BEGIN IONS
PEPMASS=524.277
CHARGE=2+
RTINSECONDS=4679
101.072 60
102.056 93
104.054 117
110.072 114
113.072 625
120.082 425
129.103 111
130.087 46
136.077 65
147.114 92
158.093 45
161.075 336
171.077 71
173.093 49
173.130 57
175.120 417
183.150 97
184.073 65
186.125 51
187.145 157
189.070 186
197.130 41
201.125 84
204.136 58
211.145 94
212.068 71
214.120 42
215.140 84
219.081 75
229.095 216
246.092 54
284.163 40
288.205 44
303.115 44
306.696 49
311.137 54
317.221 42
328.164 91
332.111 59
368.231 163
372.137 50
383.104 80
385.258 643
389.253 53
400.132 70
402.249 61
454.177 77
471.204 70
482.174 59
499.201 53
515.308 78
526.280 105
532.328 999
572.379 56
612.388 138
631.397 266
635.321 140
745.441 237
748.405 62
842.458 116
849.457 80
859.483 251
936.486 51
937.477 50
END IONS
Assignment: GMNNVFPIR
Estimated probability: 99%
Elemental formula: C46H74N14O12S
Monoisotopic mass: 1046.5331 Da
Bond coverage: 7 of 8
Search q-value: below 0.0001
Protein: Ssh1p (SSH1, A0A1D8PDL0)
Location: 290-298
Species: Candida albicans
Precursor neutral mass: 1046.539 Da
Residues the ladder does not order: G1-M2
Marked peaks:
104.054  imm(M)
120.082  imm(F)
158.093  y1-NH3
161.075  a2
175.120  y1
183.150  int PI-CO
186.125  int NV-CO
189.070  b2
211.145  int PI
214.120  int NV
229.095  int NN
246.092  int MN
288.205  y2
303.115  b3
328.164  int NNV
368.231  y3-NH3
385.258  y3
400.132  b4-NH3
499.201  b5-NH3
532.328  y4
631.397  y5
745.441  y6
842.458  y7-NH3
859.483  y7

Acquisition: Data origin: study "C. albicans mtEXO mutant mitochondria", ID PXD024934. Sample: Candida albicans. Sample details: material: isolated mitochondria; extract: FASP trypsin digest. The protease used was trypsin. Acquired on LTQ Orbitrap Elite with HCD.